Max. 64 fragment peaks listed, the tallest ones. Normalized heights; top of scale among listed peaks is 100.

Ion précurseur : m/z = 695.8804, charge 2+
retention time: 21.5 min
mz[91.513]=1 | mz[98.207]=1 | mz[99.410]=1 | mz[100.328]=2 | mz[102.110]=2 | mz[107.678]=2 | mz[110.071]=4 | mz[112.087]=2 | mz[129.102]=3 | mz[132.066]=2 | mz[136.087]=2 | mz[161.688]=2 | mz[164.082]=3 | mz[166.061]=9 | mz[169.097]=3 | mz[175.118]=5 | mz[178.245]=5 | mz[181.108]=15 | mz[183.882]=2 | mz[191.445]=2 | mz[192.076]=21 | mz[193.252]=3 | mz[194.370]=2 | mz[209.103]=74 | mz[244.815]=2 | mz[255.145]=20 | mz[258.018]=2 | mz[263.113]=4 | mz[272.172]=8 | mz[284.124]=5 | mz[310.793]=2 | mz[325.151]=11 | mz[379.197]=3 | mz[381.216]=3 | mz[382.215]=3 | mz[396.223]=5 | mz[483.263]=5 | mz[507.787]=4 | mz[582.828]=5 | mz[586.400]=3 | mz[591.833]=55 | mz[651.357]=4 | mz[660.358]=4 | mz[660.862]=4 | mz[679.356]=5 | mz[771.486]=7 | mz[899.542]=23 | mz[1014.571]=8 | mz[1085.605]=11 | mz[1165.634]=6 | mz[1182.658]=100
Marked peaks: 175.118 y(1) +R | 586.400 y(5) | 771.486 y(7) +GQ | 899.542 y(9) +GA | 1014.571 y(10) +D | 507.787 y(10)²⁺ | 1085.605 y(11) +A | 1182.658 y(12) +P | 591.833 y(12)²⁺ | 660.358 y(13)²⁺ +H | 209.103 b(2) +AH | 1165.634 y(12)-NH3 | 582.828 y(12)-H2O²⁺ | 651.357 y(13)-H2O²⁺ | 181.108 a(2) | 169.097 internal-PA | 284.124 internal-PAD | 110.071 imm(H) | 112.087 imm(R-NH3) | 660.862 y(13)²⁺ iso1
Call: AHPADGAGQGLIKR
Posterior probability: 99%
PTMs: none | Theoretical neutral mass: 1389.7477 Da | Mass error: -1.0 ppm | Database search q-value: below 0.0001

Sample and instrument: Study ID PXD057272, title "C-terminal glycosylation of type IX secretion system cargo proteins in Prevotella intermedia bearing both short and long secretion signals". Derived from Prevotella intermedia ATCC 25611 = DSM 20706. Conditions of this sample: strain: ATCC 25611; medium: brain-heart infusion and tryptic soy broth with hemin, vitamin K and cysteine; time: 24 h growth. The enzyme used for digestion was trypsin. The peptides were measured on Orbitrap Fusion Lumos.